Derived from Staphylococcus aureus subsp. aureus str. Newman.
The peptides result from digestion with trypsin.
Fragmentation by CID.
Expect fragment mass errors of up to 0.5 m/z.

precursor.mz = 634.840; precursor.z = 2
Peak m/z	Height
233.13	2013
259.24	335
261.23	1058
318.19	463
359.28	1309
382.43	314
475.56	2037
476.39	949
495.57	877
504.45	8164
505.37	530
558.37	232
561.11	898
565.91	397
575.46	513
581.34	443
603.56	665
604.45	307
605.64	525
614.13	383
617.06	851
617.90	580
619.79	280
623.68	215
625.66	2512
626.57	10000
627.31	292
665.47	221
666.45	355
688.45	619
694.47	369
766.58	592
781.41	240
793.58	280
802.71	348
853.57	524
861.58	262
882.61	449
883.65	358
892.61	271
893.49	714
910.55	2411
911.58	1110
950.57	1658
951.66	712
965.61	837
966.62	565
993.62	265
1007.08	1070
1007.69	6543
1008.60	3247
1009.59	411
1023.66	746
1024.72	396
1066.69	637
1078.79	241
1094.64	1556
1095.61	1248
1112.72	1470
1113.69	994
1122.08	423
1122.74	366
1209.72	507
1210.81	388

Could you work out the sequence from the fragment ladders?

Given a precursor m/z of 634.840 and a charge of 2+, the neutral mass equals 1267.665 Da.

y-ion series, C-terminus onward, starting at 19.018 (water plus a proton):
y? 359.28: +340.26 = a stretch that the mass alone does not identify
y? 575.46: +216.18 = a gap, perhaps D + T, or E + S
y? 688.45: +112.99 = L/I
y? 965.61: +277.16 = a gap, perhaps N + Y
y? 1112.72: +147.11 = F
Mass difference, last y ion to MH+: 155.95 = R

Series: b; read from: N-terminus; start: a proton (1.007):
b? 581.34: +580.33 = a stretch that the mass alone does not identify
b? 694.47: +113.13 = L/I
b? 781.41: +86.94 = S
b? 910.55: +129.14 = E
b? 1023.66: +113.11 = L/I
b? 1094.64: +70.98 = A
Subtract the last b ion from the whole peptide (MH+, less water): 156.02 = R

Together the steps give RF{277.16}LSELAR, with each open stretch written as its mass. L stands for leucine or isoleucine, which have the same mass.

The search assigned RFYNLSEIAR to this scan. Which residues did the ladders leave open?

- YN: calculated 277.106, observed 277.16
Peptide mass: 1267.667 Da (calculated).

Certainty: confident
Peak labels: 359.28 (y3+) | 558.37 (y5-NH3+) | 575.46 (y5+) | 581.34 (b4+) | 666.45 (a5+) | 688.45 (y6+) | 694.47 (b5+) | 781.41 (b6+) | 892.61 (b7-H2O+) | 893.49 (b7-NH3+) | 910.55 (b7+) | 911.58 (b7+ isotope) | 965.61 (y8+) | 966.62 (y8+ isotope) | 1023.66 (b8+) | 1024.72 (b8+ isotope) | 1066.69 (a9+) | 1094.64 (b9+) | 1112.72 (y9+) | 1113.69 (y9+ isotope)